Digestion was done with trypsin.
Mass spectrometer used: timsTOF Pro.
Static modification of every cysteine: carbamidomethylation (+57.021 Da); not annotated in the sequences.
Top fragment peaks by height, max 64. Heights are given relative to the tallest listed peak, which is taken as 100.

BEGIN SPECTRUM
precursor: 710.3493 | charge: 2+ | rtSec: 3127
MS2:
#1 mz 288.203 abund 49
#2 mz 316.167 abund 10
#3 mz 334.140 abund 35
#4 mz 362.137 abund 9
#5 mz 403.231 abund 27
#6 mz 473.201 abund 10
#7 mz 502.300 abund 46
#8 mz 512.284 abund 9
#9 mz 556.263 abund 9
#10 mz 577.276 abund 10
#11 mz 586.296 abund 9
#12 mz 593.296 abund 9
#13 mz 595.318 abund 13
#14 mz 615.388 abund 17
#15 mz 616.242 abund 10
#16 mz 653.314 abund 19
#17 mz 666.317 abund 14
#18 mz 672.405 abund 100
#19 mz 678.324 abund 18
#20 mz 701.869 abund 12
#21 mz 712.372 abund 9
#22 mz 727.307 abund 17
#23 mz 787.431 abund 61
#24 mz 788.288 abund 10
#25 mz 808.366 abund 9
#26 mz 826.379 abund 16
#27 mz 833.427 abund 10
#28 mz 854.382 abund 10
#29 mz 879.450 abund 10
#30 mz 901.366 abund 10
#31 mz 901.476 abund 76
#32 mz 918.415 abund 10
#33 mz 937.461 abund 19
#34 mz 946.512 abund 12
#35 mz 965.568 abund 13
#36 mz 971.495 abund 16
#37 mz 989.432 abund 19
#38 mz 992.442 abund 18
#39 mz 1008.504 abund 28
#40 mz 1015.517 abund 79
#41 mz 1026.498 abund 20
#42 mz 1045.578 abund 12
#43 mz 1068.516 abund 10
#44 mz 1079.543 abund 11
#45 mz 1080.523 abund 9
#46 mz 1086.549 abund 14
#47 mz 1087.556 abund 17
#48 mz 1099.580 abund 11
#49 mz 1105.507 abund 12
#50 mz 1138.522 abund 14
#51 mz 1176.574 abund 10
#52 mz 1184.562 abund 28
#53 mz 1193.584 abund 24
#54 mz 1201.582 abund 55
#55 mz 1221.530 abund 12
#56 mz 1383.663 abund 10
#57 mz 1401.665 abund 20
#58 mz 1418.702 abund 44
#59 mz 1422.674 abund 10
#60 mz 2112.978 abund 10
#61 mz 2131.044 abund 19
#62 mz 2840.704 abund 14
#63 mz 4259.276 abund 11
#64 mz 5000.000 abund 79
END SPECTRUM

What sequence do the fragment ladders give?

The precursor sits at m/z 710.3493 with charge 2+, so the neutral mass is 1418.684 Da.

Start at 19.018 (water plus a proton) and follow the y series from the C-terminus:
y2 288.203: +269.185 = maybe L/I + R; order not shown
y3 403.231: +115.028 = D
y4 502.300: +99.069 = V
y5 615.388: +113.088 = L/I
y6 672.405: +57.017 = G
y7 787.431: +115.026 = D
y8 901.476: +114.045 = N
y9 1015.517: +114.041 = N
y10 1086.549: +71.032 = A
y11 1201.582: +115.033 = D
From the end of the y ladder to the whole peptide (MH+): 218.11 = maybe A + F; order not shown

These steps get as far as [218.11]DANNDGLVD[269.185], leaving the gaps open. L is written for L/I.

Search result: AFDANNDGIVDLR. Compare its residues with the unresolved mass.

The gap of 218.11 is AF, calculated 218.106.
The gap of 269.185 is LR, calculated 269.185.
The whole peptide comes to 1418.679 Da, against 1418.684 measured.

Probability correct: 0.99
Interpreted peaks:
- 672.405: y6
- 1015.517: y9
- 901.476: y8
- 787.431: y7
- 1201.582: y11
- 288.203: y2
- 502.300: y4
- 334.140: b3
- 1184.562: y11-NH3
- 403.231: y3
- 615.388: y5
- 1087.556: y10 13C
- 1086.549: y10
- 666.317: y12-NH3²⁺
- 901.366: b9-NH3
- 616.242: b6-NH3
- 788.288: b8-NH3